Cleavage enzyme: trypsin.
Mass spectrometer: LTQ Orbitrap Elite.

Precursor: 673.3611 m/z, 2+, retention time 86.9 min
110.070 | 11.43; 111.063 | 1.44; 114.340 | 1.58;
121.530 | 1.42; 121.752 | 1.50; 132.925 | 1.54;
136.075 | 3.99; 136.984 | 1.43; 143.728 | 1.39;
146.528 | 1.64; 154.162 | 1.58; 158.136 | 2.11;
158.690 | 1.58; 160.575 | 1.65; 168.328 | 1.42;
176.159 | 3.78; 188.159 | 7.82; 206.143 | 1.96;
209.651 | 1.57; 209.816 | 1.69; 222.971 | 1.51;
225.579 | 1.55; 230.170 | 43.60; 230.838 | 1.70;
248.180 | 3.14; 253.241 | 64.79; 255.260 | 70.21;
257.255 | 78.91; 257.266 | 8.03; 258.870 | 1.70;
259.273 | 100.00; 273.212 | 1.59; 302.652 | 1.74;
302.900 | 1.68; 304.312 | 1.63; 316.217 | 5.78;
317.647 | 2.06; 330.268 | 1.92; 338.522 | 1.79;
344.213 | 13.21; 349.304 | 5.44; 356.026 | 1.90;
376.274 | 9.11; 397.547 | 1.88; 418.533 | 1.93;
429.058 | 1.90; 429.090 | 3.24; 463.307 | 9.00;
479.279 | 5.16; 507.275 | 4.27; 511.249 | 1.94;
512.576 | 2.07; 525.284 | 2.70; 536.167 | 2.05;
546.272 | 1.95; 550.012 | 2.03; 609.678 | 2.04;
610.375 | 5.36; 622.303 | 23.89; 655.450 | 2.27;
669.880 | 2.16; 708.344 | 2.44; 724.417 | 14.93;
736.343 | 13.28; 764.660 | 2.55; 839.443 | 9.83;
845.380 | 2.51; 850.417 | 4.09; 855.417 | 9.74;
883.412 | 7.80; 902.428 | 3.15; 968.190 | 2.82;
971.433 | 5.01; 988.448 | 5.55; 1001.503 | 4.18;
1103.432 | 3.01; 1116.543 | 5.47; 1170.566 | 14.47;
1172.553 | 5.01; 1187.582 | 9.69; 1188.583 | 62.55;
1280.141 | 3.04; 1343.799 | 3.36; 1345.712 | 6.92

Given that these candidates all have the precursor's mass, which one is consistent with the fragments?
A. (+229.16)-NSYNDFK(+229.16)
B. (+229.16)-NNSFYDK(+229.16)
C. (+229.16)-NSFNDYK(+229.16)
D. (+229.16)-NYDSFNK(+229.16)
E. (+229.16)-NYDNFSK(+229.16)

E = (+229.16)-NYDNFSK(+229.16). Per candidate, the matched b and y ions number 3 for A, 3 for B, 2 for C, 6 for D and 10 for E.

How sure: 99%
Labelled peaks:
136.08: Imm-Y
230.17: cleaved tag
316.22: a1+
344.21: b1+
376.27: y1+
463.31: y2+
479.28: a2+
507.28: b2+
610.38: y3+
622.30: b3+
724.42: y4+
736.34: b4+
839.44: y5+
855.42: a5+
883.41: b5+
1345.71: parent+